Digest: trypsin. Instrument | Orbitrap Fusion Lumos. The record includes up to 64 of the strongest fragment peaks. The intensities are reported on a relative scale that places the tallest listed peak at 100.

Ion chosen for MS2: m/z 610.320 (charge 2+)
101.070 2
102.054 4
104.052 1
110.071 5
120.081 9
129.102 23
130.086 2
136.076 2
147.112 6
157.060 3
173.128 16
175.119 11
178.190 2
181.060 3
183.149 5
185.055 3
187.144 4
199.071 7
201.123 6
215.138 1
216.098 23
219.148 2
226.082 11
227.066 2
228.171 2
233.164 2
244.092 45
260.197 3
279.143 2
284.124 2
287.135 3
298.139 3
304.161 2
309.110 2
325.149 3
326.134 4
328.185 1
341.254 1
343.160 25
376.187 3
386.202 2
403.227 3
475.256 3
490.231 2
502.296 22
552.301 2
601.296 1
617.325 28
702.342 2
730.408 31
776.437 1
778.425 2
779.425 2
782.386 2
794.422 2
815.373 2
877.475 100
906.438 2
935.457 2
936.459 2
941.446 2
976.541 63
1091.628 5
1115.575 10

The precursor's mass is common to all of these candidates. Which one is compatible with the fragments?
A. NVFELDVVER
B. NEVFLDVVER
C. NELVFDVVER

B = NEVFLDVVER. Matched b and y fragment ions: 7 for A, 11 for B and 7 for C.

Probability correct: 99%
Marked peaks: 877.48 = y7, 976.54 = y8, 244.09 = b2, 730.41 = y6, 617.33 = y5, 343.16 = b3, 216.10 = a2, 502.30 = y4, 226.08 = b2-H2O, 175.12 = y1, 120.08 = imm. F, 102.05 = imm. E, 326.13 = b3-NH3, 376.19 = EVF internal, 287.14 = y2-NH3, 475.26 = VFLD internal, 325.15 = b3-H2O, 403.23 = y3, 227.07 = b2-NH3, 386.20 = y3-NH3, 304.16 = y2, 490.23 = b4, 328.19 = LDV internal